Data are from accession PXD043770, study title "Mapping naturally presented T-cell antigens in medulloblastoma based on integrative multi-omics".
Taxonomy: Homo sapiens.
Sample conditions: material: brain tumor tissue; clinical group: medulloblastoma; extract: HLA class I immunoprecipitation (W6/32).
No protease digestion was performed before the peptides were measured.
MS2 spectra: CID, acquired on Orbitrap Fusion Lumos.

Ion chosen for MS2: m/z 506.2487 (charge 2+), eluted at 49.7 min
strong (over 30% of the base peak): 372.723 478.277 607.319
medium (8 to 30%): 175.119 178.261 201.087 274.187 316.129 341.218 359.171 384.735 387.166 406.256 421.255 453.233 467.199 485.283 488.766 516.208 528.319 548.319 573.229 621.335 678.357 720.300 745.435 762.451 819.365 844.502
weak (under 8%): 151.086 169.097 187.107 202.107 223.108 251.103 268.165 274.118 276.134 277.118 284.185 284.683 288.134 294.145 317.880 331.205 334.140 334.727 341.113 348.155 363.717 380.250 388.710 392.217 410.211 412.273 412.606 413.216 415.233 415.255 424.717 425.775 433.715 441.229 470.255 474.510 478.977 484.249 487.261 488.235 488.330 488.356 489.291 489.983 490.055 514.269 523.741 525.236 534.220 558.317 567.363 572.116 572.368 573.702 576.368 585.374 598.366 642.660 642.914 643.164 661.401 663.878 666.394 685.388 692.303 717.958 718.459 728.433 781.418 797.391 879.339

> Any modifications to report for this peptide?
Modifications to report: none.

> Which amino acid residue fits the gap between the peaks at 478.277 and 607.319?
Difference 129.042, in line with glutamate (E) (residue mass 129.043).

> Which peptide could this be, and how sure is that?
EGFAEGFVR
How sure: near certain, 99%

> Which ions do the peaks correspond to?
175.119 y1, 274.187 y2, 421.255 y3, 478.277 y4, 607.319 y5, 678.357 y6, 413.216 y7^2, 334.140 b3, 534.220 b5, 316.129 b3-H2O, 387.166 b4-H2O, 516.208 b5-H2O, 573.229 b6-H2O, 720.300 b7-H2O, 819.365 b8-H2O, 276.134 internal GFA, 348.155 internal FAE

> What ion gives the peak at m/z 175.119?
mz=175.119; ion=y1; description=the last residue (R), charge 1+

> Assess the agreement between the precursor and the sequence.
The deviation from the calculated m/z of 506.2483 is +0.7 ppm.

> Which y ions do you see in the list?
y1, y2, y3, y4, y5, y6 and y7.

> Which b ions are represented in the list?
b3 and b5.